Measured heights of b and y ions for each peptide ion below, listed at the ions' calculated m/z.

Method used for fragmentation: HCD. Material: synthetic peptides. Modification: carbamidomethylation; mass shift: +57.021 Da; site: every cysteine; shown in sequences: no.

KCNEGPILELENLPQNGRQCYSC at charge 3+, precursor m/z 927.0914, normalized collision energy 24
179.048 : 350 = y1 / 266.081 : 360 = y2 / 403.176 : 30 = b3 / 429.144 : 60 = y3 / 521.255 : 70 = b9++ / 532.218 : 50 = b4 / 577.797 : 80 = b10++ / 589.174 : 40 = y4 /
635.259 : 840 = y10++ / 642.319 : 170 = b11++ / 691.801 : 90 = y11++ / 699.340 : 290 = b12++ / 717.233 : 40 = y5 / 755.882 : 510 = b13++ / 799.377 : 160 = b7 / 868.438 : 40 = b15++ /
869.885 : 60 = y14++ / 912.461 : 110 = b8 / 930.356 : 120 = y7 / 1032.021 : 120 = b18++ / 1041.503 : 170 = b9 / 1044.399 : 80 = y8 / 1096.050 : 80 = b19++ / 1154.587 : 80 = b10 /
1172.457 : 60 = y9 / 1176.065 : 120 = b20++ / 1257.597 : 230 = b21++ / 1269.510 : 1000 = y10 / 1283.630 : 80 = b11 / 1301.113 : 130 = b22++ / 1382.594 : 40 = y11 / 1397.673 : 80 = b12 /
1496.637 : 50 = y12 / 1510.757 : 210 = b13

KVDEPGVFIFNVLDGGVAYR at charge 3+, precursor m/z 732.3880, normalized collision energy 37
175.119 : 170 = y1 / 285.150 : 30 = b5++ / 338.182 : 80 = y2 / 343.198 : 30 = b3 / 363.195 : 10 = b7++ / 409.219 : 130 = y3 / 436.729 : 40 = b8++ / 472.240 : 90 = b4 /
493.271 : 30 = b9++ / 508.288 : 50 = y4 / 565.309 : 120 = y5 / 569.293 : 10 = b5 / 622.331 : 1000 = y6 / 623.827 : 10 = b11++ / 626.314 : 70 = b6 / 673.361 : 30 = b12++ /
725.383 : 370 = b7 / 737.358 : 780 = y7 / 850.442 : 740 = y8 / 872.451 : 470 = b8 / 949.510 : 140 = y9 / 985.535 : 300 = b9 / 1063.553 : 150 = y10 / 1132.604 : 80 = b10 /
1210.621 : 80 = y11 / 1246.647 : 90 = b11 / 1345.715 : 20 = b12

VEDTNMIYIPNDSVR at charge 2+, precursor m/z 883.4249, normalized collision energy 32
175.119 : 130 = y1 / 229.118 : 90 = b2 / 274.187 : 20 = y2 / 344.145 : 80 = b3 / 361.219 : 170 = y3 / 445.193 : 30 = b4 / 476.246 : 20 = y4 / 559.236 : 60 = b5 /
687.342 : 1000 = y6 / 690.276 : 120 = b6 / 800.426 : 320 = y7 / 803.360 : 40 = b7 / 963.489 : 780 = y8 / 966.424 : 40 = b8 / 1076.573 : 370 = y9 / 1207.614 : 110 = y10 /
1321.657 : 70 = y11 / 1537.732 : 30 = y13

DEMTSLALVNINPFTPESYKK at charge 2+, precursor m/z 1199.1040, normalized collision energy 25
748.318 : 500 = b7 / 751.398 : 875 = y6 / 852.446 : 250 = y7 / 861.402 : 500 = b8 / 960.471 : 250 = b9 / 1096.567 : 750 = y9 / 1141.590 : 125 = y20++ / 1187.598 : 375 = b11 /
1210.610 : 750 = y10 / 1323.694 : 250 = y11 / 1437.737 : 1000 = y12 / 1536.806 : 500 = y13 / 1649.890 : 375 = y14 / 1720.927 : 375 = y15

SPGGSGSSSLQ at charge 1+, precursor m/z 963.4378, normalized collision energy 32
147.076 : 513 = y1 / 185.092 : 355 = b2 / 299.135 : 605 = b4 / 386.167 : 460 = b5 / 443.188 : 816 = b6 / 530.221 : 724 = b7 / 617.253 : 474 = b8 / 704.285 : 526 = b9 /
817.369 : 1000 = b10 / 876.406 : 750 = y10

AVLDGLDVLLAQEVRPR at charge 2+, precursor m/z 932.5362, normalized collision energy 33
171.113 : 67 = b2 / 175.119 : 67 = y1 / 272.172 : 133 = y2 / 399.224 : 44 = b4 / 428.273 : 22 = y3 / 456.245 : 44 = b5 / 527.341 : 111 = y4 / 541.327 : 67 = y9++ /
569.329 : 44 = b6 / 590.862 : 600 = y10++ / 648.375 : 44 = y11++ / 684.356 : 67 = b7 / 733.428 : 1000 = y13++ / 783.425 : 67 = b8 / 784.442 : 44 = y6 / 790.941 : 44 = y14++ /
847.483 : 67 = y15++ / 855.480 : 67 = y7 / 896.509 : 44 = b9 / 968.564 : 67 = y8 / 1081.648 : 67 = y9 / 1180.716 : 44 = y10 / 1295.743 : 44 = y11 / 1592.901 : 22 = b15